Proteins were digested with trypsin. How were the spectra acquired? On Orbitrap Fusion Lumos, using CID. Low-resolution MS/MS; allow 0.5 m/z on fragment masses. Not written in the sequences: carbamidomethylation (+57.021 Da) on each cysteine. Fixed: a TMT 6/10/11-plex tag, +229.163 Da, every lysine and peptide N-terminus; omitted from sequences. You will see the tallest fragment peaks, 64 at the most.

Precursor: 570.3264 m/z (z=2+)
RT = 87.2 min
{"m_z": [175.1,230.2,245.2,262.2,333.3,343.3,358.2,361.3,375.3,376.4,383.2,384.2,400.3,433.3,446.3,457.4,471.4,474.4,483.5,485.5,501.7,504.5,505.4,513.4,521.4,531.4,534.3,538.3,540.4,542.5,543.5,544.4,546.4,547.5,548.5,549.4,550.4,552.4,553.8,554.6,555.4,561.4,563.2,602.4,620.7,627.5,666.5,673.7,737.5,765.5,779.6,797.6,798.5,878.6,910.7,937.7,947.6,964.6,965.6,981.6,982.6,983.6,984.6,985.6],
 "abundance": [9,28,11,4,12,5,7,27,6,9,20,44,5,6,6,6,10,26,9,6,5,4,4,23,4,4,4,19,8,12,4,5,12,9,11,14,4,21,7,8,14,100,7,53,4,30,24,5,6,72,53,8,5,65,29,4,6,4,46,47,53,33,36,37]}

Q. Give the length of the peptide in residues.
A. It contains 7 residues.

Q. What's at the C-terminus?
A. Arginine, symbol R.

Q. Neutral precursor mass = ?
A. Taking the proton mass 1.00728 off the m/z and then multiplying by 2 gives 1138.638 Da.

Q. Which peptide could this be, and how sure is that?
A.
- MIQYLSR, near certain

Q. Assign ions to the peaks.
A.
175.1	y1
245.2	y2-NH3
262.2	y2
333.3	a1
358.2	y3-NH3
361.3	b1
375.3	y3
446.3	a2
457.4	b2-NH3
474.4	b2
521.4	y4-NH3
538.3	y4
561.4	p-H2O²⁺
602.4	b3
666.5	y5
737.5	a4
765.5	b4
779.6	y6
878.6	b5
937.7	a6
947.6	b6-H2O
965.6	b6

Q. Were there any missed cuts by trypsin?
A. Count: 0.

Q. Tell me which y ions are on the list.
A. y1, y2, y3, y4, y5 and y6.